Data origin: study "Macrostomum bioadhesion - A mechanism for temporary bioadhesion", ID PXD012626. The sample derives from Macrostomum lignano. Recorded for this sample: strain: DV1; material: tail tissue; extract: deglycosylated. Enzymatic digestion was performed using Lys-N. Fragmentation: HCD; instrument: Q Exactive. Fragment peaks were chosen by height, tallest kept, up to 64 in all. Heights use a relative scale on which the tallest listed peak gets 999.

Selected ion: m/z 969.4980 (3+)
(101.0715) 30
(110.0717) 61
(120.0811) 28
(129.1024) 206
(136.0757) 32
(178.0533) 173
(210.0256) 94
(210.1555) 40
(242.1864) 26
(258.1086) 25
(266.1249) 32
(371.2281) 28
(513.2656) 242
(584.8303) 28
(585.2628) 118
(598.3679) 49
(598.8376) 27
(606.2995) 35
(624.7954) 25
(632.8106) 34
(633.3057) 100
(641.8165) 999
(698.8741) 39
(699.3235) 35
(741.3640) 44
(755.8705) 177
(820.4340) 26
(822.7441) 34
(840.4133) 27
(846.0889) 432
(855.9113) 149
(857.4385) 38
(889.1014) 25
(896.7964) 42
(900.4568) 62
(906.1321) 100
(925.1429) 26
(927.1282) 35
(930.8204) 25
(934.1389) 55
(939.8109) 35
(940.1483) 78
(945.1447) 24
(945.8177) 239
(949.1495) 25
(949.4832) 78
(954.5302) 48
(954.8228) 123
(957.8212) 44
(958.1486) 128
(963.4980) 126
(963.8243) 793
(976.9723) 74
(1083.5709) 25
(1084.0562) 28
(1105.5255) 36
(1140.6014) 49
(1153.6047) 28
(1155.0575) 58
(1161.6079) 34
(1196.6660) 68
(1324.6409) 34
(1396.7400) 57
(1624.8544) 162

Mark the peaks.
y5 at 585.2628 | y6 +R at 741.3640 | y8++ +QR at 513.2656 | y10++ +QE at 641.8165 | y11++ +D at 699.3235 | y12++ +L at 755.8705 | y14++ +AE at 855.9113 | y16++ +LE at 976.9723 | y18++ +QE at 1105.5255 | y19++ +V at 1155.0575 | y21+++ +AR at 846.0889 | y22+++ +E at 889.1014 | b2 +KL at 242.1864 | b3 +E at 371.2281 | b5 +AR at 598.3679 | b8 +VQE at 954.5302 | b10 +LE at 1196.6660 | b10++ at 598.8376 | b12 +AE at 1396.7400 | b12++ at 698.8741 | b14 +LD at 1624.8544 | b18++ at 1083.5709 | b19++ +R at 1161.6079 | y10-H2O++ at 632.8106 | y10-NH3++ at 633.3057 | y22-NH3++ at 1324.6409 | precursor-H2O+++ at 963.4980 | precursor-NH3+++ at 963.8243 | internal-QE at 258.1086 | internal-HQ at 266.1249 | immonium Q at 101.0715 | immonium H at 110.0717

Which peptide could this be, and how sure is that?
#1 KLEARVQELEAELDQEQRRHQETA (99%)